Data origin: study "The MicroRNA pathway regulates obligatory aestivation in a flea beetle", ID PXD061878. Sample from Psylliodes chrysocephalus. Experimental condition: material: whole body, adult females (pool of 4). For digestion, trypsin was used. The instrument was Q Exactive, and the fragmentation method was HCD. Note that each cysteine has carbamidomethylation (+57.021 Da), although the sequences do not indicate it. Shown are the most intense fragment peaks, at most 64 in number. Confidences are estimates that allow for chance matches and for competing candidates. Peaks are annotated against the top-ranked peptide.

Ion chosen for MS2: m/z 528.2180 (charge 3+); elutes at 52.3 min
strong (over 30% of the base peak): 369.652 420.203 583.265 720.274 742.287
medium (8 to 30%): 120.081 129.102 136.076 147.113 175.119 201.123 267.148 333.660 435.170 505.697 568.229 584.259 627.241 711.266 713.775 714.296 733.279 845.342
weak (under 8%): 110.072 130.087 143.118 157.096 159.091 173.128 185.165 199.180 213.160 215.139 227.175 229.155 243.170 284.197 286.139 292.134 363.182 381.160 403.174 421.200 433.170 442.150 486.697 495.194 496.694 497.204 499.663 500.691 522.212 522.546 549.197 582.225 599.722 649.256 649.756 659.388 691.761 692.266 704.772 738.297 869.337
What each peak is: {"y1 +R": 175.119, "y3 +GM": 363.182, "y4 +G": 420.203, "y5 +Y": 583.265, "y5 2+": 292.134, "y6 +M": 714.296, "y7 +M": 845.342, "y8 2+ +D[+37.9469]": 499.663, "y9 2+ +V": 549.197, "y10 2+ +T": 599.722, "y11 2+ +V": 649.256, "y11 3+": 433.170, "y12 2+ +E": 713.775, "y13 2+ +G": 742.287, "y13 3+": 495.194, "b2 +VG": 157.096, "b3 +E": 286.139, "b7": 738.297, "b8 +M": 869.337, "y4-NH3": 403.174, "y12-H2O 2+": 704.772, "y13-H2O 2+": 733.279, "a2": 129.102, "p-H2O 3+": 522.212, "p-NH3 3+": 522.546, "int VT-CO": 173.128, "int VT": 201.123, "imm(Y)": 136.076, "y11 2+ iso1": 649.756}
Best hit: VGEVTVDMMYGGMR and a calcium ion in place of two protons (+37.947 Da), position not fixed by the fragments
Match probability: 0.90
Source protein: Citrate synthase (PSYICH_LOCUS8557, A0A9P0CYN4); Protein positions: 63-76; Organism: Psylliodes chrysocephalus; Observed mass: 1581.632 Da